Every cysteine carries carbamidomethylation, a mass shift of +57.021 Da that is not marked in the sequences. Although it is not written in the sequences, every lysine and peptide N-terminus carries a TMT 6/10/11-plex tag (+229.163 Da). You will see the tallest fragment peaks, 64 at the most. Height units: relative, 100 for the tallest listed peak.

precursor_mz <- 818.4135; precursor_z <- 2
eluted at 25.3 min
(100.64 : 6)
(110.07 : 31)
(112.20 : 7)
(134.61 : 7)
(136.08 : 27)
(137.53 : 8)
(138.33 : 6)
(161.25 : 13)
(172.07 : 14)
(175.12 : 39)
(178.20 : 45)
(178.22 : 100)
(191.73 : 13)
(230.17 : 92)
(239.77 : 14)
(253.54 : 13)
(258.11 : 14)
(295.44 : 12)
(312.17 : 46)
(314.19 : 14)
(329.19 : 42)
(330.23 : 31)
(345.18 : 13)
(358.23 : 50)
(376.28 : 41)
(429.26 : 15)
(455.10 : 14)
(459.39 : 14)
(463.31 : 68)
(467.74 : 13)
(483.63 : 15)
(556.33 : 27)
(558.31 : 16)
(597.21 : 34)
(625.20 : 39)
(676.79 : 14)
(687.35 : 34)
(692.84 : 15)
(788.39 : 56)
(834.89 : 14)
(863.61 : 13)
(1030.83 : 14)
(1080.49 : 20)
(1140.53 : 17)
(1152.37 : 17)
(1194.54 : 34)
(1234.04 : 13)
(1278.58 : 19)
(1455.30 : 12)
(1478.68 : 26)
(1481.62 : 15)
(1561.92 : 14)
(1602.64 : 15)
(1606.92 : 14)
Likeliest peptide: QAEETYENIPGR (confidence 99%)
Calculated monoisotopic mass: 1634.8103 Da | Bond coverage: 9 of 11 | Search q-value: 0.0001 | Organism: Mus musculus | Observed mass: 1634.812 Da | Stretches of unproven order: Y6-E7, P10-G11
Identified fragments: cleaved tag = 230.17, b5 = 788.39, b1 = 358.23, y3-NH3 = 312.17, y3 = 329.19, y1 = 175.12, b8 = 1194.54, b4 = 687.35, a1 = 330.23, y5 = 556.33, imm. Y = 136.08, b7 = 1080.49, y11 = 1278.58, b3 = 558.31, b2 = 429.26

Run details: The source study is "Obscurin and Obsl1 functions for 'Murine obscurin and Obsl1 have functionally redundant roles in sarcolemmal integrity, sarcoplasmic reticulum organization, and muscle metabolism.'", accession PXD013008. The sample material stems from Mus musculus. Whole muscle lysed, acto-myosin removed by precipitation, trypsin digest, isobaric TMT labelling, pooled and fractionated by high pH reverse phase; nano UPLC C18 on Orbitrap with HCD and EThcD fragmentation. Recorded for this sample: run type: fraction series; material: tibialis anterior muscle. Protease for the digest: trypsin. The instrument in this experiment was LTQ Orbitrap Elite; ions were fragmented by HCD.